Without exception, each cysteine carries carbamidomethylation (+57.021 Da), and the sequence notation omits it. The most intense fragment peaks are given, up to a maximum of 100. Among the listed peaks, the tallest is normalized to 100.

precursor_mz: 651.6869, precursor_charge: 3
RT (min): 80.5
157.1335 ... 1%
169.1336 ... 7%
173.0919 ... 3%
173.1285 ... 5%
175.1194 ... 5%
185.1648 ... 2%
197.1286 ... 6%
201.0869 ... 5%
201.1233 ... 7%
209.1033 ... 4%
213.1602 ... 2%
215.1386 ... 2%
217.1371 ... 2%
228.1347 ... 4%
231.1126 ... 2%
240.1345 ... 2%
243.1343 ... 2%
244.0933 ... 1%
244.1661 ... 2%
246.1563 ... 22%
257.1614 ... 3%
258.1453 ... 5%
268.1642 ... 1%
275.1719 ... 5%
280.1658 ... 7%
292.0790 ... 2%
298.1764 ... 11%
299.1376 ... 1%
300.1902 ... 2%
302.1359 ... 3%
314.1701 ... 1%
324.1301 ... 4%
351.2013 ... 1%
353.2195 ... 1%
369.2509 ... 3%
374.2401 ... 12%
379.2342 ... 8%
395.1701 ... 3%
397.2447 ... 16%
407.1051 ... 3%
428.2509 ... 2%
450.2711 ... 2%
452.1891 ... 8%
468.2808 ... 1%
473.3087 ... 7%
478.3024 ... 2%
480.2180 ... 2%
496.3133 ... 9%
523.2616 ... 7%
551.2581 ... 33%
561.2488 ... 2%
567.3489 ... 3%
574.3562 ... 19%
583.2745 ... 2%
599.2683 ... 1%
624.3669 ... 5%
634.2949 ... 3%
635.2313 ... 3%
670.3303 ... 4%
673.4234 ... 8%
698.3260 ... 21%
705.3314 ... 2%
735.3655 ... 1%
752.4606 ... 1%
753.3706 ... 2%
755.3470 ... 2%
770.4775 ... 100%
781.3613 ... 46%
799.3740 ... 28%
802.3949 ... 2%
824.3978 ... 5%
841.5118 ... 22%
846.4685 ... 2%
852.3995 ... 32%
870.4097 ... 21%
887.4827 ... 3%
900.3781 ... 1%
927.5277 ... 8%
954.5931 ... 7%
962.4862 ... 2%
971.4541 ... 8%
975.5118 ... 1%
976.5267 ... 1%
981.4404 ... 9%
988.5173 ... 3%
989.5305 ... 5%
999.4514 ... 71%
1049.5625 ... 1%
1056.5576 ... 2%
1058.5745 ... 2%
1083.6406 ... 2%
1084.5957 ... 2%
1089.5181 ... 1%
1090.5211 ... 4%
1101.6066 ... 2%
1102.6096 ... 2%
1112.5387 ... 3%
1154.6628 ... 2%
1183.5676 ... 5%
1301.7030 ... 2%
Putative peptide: AHDAGVFTAELAPVTVVQK - confident
Molecular formula: C88H141N23O27; Calculated monoisotopic mass: 1952.0367 Da; Precursor error: +1.1 ppm; Share of listed intensity explained: 80%; Bonds covered: 16 of 18; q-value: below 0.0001; Precursor neutral mass: 1952.039 Da; Residues whose order the peaks leave open: A1-H2, Q18-K19
Annotation: y_2 275.1719; y_3 374.2401; y_4 473.3087; y_5 574.3562; y_6 673.4234; y_7 770.4775; y_8 841.5118; y_9 954.5931; y_10 1083.6406; b_2 209.1033; b_3 324.1301; b_4 395.1701; b_5 452.1891; b_6 551.2581; b_7 698.3260; b_8 799.3740; b_9 870.4097; b_10 999.4514; b_11 1112.5387; b_12 1183.5676; y_2-H2O 257.1614; y_2-NH3 258.1453; y_7-H2O 752.4606; b_8-H2O 781.3613; b_9-H2O 852.3995; b_10-H2O 981.4404; a_6 523.2616; a_7 670.3303; a_10 971.4541; int. PV-CO 169.1336; int. TA 173.0919; int. VT-CO 173.1285; int. PV 197.1286; int. AE 201.0869; int. VT 201.1233; int. EL-CO 215.1386; int. VQ 228.1347; int. EL 243.1343; int. DAG 244.0933; int. APV 268.1642; int. PVT-H2O 280.1658; int. PVT 298.1764; int. VTV 300.1902; int. TAE 302.1359; int. AEL 314.1701; int. PVTV 397.2447; int. TVVQ 428.2509; int. PVTVV 496.3133

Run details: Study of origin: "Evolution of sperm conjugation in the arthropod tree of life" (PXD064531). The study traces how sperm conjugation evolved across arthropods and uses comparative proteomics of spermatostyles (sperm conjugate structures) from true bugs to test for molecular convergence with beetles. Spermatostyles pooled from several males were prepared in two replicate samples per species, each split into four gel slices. Cleavage enzyme: trypsin. The data come from Orbitrap Fusion Lumos.